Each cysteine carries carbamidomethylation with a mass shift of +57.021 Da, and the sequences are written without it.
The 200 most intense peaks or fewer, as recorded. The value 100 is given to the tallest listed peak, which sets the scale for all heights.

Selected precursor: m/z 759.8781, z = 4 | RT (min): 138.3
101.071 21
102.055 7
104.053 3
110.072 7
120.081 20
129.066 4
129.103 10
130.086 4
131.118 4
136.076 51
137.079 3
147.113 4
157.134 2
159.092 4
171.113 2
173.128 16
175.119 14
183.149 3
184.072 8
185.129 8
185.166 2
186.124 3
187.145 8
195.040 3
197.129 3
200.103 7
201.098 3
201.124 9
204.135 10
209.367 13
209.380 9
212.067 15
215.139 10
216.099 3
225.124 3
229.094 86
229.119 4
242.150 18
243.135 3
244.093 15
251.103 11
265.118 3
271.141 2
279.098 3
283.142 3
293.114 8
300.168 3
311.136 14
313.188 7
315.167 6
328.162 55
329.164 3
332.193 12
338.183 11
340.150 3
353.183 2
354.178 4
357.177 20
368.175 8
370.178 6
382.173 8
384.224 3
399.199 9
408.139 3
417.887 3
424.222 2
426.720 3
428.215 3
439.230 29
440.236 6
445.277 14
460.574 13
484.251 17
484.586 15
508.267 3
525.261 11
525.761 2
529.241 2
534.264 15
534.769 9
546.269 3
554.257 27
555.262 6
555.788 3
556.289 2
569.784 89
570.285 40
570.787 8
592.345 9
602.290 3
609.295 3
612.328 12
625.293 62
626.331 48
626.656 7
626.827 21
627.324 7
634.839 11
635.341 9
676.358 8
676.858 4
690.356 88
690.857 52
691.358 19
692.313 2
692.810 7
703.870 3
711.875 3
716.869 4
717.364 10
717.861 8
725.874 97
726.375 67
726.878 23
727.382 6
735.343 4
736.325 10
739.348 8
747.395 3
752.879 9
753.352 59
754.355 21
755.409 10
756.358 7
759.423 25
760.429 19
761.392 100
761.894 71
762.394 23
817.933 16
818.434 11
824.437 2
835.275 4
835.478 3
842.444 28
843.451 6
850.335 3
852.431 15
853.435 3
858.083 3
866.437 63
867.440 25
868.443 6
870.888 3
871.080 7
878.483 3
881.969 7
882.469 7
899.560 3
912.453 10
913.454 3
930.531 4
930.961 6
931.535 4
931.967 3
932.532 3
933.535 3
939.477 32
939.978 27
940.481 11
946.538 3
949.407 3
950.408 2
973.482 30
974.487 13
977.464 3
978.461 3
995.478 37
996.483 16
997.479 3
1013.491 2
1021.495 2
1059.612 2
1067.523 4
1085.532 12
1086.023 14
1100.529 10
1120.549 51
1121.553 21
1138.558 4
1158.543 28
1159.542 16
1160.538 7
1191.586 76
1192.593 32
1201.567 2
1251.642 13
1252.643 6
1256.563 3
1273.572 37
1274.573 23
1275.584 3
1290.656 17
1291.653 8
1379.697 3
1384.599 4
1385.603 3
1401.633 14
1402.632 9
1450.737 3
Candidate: DRATASHLSQALQAALQDYELQADTYR via the M+1 peak
Certainty: very likely, 90%
PTMs: none
Elemental formula: C129H203N39O46
Calculated mass: 3034.4744 Da
Taxon: Homo sapiens
Stretches of unproven order: D1-S6, S9-Q10, A15-L16
Ion assignments:
- b14++, 725.874
- b11++, 569.784
- b13++, 690.356
- b14++ isotope, 726.375
- y7+, 866.437
- y5+, 625.293
- y6+, 753.352
- b13++ isotope, 690.857
- b11-H2O+, 1120.549
- immonium Y, 136.076
- b12++, 626.331
- b11++ isotope, 570.285
- y10+, 1273.572
- y8+, 995.478
- y3+, 439.230
- y9+, 1158.543
- y4+, 554.257
- y7+ isotope, 867.440
- y10+ isotope, 1274.573
- b14++ 2nd isotope, 726.878
- b11-H2O+ isotope, 1121.553
- y6+ isotope, 754.355
- b12++ isotope, 626.827
- immonium Q, 101.071
- internal LQD, 357.177
- b13++ 2nd isotope, 691.358
- internal LQ, 242.150
- b14+++, 484.251
- internal LS-CO, 173.128
- b16++, 817.933
- y9+ isotope, 1159.542
- y8+ isotope, 996.483
- b8+, 852.431
- b14+++ isotope, 484.586
- internal QD, 244.093
- b10++, 534.264
- y11+, 1401.633
- y1+, 175.119
- b12+, 1251.642
- b13+++, 460.574
- b20++, 1085.532
- internal DY-CO, 251.103
- b16++ isotope, 818.434
- y2+, 338.183
- b10-H2O++, 525.261
- b14-NH3++, 717.364
- internal EL-CO, 215.139
- y6-NH3+, 736.325
- y11+ isotope, 1402.632
- internal LS, 201.124
- b10++ isotope, 534.769
- b15-NH3++, 752.879
- b7+, 739.348
- b14-NH3++ isotope, 717.861
- internal AL, 185.129
- b11++ 2nd isotope, 570.787
- internal YE, 293.114
- y6-H2O++, 368.175
- y9+ 2nd isotope, 1160.538
- immonium E, 102.055
- y11-NH3++, 692.810
- b17++ isotope, 882.469
- internal QA, 200.103
- b18+++, 626.656
- internal QAL, 313.188
- b17++, 881.969
- b12++ 2nd isotope, 627.324
- immonium H, 110.072
- y7+ 2nd isotope, 868.443
- b7++, 370.178
- y3+ isotope, 440.236
- b12+ isotope, 1252.643
- b14++ 3rd isotope, 727.382
- b18-NH3++, 930.961
- y4+ isotope, 555.262
- b14-H2O++, 716.869
- b10+, 1067.523
- b11+, 1138.558
- y11-NH3+, 1384.599
- y6-H2O+, 735.343
- internal DY, 279.098
- internal DYE, 408.139
- y8-H2O+, 977.464
- b6+, 602.290
- b8++, 426.720
- y11-NH3+ isotope, 1385.603
- internal EL, 243.135
- b12+++, 417.887
- internal EL-H2O, 225.124
- b14+, 1450.737
- y8-H2O+ isotope, 978.461
- y10+ 2nd isotope, 1275.584
- internal ALQD, 428.215
- b13+, 1379.697
- y8+ 2nd isotope, 997.479
- internal ALQA, 384.224
- b8+ isotope, 853.435
- internal SQ, 216.099
- immonium Y isotope, 137.079
- internal TY, 265.118
- a8+, 824.437
- b10-H2O++ isotope, 525.761
- internal AL-CO, 157.134
- internal QAA, 271.141
- y11-H2O++, 692.313

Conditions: The biological material was derived from Homo sapiens. Sample details: material: stimulated saliva; extract: LysC and trypsin digest; method: nano-LC C18 reversed phase, Q Exactive HF, top12 DDA HCD. Digestion protease: trypsin. Fragmentation was carried out by HCD.